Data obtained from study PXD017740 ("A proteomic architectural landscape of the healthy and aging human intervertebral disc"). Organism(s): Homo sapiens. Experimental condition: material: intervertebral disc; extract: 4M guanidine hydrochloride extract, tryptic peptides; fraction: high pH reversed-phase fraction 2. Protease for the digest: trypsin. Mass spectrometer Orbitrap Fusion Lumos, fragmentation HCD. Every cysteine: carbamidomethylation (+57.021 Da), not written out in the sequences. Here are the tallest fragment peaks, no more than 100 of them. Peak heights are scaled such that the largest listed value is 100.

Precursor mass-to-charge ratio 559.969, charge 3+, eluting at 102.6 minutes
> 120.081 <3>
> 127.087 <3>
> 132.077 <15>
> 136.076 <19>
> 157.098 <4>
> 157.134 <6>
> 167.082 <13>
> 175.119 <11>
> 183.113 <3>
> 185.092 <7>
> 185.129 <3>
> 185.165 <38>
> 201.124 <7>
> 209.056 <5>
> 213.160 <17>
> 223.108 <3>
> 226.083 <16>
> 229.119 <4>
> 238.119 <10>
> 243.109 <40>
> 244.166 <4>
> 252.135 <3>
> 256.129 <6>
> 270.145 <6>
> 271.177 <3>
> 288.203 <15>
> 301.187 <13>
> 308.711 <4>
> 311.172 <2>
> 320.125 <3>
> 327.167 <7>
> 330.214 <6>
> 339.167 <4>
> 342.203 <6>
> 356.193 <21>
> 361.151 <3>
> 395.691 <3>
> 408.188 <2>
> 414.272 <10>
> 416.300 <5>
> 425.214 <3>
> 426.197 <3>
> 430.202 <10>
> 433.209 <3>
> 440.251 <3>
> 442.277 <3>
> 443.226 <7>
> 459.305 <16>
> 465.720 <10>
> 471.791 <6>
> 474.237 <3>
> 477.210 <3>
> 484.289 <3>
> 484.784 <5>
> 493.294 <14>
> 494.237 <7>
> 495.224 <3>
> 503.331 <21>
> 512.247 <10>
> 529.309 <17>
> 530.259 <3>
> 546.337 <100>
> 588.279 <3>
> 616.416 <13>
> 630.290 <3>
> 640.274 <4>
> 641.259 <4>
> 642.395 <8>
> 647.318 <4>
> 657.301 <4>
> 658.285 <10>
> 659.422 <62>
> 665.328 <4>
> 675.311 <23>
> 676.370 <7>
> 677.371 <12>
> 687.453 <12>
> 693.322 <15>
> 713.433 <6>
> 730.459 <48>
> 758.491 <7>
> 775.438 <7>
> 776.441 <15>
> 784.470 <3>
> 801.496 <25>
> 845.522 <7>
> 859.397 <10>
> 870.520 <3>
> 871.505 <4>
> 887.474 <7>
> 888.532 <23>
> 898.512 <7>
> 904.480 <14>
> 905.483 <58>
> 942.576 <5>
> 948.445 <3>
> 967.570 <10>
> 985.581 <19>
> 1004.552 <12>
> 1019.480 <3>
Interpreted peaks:
* 175.119 = y1
* 288.203 = y2
* 459.305 = y3
* 546.337 = y4
* 659.422 = y5
* 330.214 = y5 2+
* 730.459 = y6
* 801.496 = y7
* 888.532 = y8
* 985.581 = y9
* 493.294 = y9 2+
* 243.109 = b2
* 356.193 = b3
* 443.226 = b4
* 530.259 = b5
* 693.322 = b6
* 948.445 = b9
* 1019.480 = b10
* 271.177 = y2-NH3
* 442.277 = y3-NH3
* 529.309 = y4-NH3
* 642.395 = y5-NH3
* 713.433 = y6-NH3
* 784.470 = y7-NH3
* 870.520 = y8-H2O
* 871.505 = y8-NH3
* 967.570 = y9-H2O
* 484.289 = y9-H2O 2+
* 484.784 = y9-NH3 2+
* 226.083 = b2-NH3
* 339.167 = b3-NH3
* 425.214 = b4-H2O
* 426.197 = b4-NH3
* 512.247 = b5-H2O
* 675.311 = b6-H2O
* 859.397 = b8-H2O
* 665.328 = a6
* 157.098 = PS-CO internal
* 157.134 = AL-CO internal
* 167.082 = PS-H2O internal
* 183.113 = LS-H2O internal
* 185.092 = PS internal
* 185.129 = AL internal
* 201.124 = LS internal
* 238.119 = PSA-H2O internal
* 256.129 = PSA internal
* 327.167 = PSAA internal
* 440.251 = PSAAL internal
* 136.076 = immonium Y
Putative IDs:
  NQLSSYPSAALSK[Carbamyl]LR 90%
Mods: carbamylation on K13
Monoisotopic mass: 1676.8846 Da
Bonds covered: 13 of 14
From protein: Chondroadherin (CHAD, O15335)
Protein positions: 205-219
Taxon: Homo sapiens
Stretches of unproven order: N1-Q2